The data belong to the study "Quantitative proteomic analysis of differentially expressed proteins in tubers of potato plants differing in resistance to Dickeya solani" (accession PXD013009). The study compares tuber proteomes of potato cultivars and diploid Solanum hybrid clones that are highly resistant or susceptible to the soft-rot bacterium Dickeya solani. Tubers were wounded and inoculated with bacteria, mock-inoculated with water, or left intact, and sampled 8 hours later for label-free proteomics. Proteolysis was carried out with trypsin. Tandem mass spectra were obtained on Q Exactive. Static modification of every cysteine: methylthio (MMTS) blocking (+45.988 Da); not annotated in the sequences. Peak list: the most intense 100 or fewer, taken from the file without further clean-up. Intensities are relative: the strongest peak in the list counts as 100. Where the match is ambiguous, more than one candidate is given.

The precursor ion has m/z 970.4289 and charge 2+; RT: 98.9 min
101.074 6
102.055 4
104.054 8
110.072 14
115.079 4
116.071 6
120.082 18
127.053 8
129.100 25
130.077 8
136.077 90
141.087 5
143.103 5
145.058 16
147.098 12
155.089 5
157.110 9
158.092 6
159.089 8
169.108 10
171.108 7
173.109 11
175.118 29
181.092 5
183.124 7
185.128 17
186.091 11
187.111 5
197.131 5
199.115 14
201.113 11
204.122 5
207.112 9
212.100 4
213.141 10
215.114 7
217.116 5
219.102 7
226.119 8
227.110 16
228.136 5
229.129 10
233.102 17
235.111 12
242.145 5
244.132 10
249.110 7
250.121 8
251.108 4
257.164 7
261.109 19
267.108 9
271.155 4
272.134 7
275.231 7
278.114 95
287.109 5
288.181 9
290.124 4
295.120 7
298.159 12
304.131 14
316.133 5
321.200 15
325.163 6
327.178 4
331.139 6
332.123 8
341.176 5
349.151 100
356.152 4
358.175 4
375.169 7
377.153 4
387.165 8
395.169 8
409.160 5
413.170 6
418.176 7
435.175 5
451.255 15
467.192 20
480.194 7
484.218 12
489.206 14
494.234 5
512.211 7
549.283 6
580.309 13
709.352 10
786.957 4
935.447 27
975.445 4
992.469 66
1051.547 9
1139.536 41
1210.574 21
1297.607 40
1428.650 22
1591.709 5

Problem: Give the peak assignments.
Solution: b3 = 349.15; b2 = 278.11; imm Y = 136.08; y8 = 992.47; y9 = 1139.54; y11 = 1297.61; y1 = 175.12; y7 = 935.45; y12 = 1428.65; y10 = 1210.57; imm F = 120.08; y4 = 580.31; a4 = 484.22; y5 = 709.35; y1-H2O = 157.11; imm M = 104.05; a2 = 250.12; b3-NH3 = 332.12; int(NAYM) = 480.19; b4 = 512.21; y1-NH3 = 158.09; b3-H2O = 331.14; int(GPEE) = 413.17; y13 = 1591.71; y8-NH3 = 975.45; imm E = 102.06

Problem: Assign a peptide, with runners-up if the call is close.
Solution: YNAYMSAFGPEEEYLR
Match confidence: high

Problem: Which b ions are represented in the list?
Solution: b2, b3 and b4.

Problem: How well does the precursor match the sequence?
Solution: Compared with the calculated m/z (970.4302), the error amounts to -1.3 ppm.